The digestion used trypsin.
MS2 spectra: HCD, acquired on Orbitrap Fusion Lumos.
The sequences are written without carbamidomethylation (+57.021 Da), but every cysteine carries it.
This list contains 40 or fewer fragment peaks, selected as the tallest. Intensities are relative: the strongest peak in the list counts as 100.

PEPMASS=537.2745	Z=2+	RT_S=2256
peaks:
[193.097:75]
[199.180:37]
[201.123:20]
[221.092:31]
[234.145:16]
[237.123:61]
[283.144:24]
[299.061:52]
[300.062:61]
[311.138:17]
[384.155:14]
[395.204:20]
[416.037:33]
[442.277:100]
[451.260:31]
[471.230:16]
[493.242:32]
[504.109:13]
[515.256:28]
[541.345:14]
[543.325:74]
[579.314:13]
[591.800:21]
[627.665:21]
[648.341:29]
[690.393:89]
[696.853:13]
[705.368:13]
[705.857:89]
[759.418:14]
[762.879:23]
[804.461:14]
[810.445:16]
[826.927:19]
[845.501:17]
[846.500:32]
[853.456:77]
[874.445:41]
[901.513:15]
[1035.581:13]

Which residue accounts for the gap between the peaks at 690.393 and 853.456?
The spacing of 163.063 matches tyrosine (Y), whose residue mass is 163.063.

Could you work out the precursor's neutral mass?
From (m/z − 1.00728) × 2 we get 1072.534 Da.

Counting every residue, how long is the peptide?
Residue count: 9.

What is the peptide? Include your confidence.
GYYFTPGLR (confident, 99%)

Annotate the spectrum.
442.277 = y4; 543.325 = y5; 690.393 = y6; 853.456 = y7; 221.092 = b2; 384.155 = b3; 193.097 = a2

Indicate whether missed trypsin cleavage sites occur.
Zero.

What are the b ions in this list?
b2 and b3.

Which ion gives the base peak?
The m/z 442.277 peak is y4, meaning the last 4 residues (PGLR), charge 1+.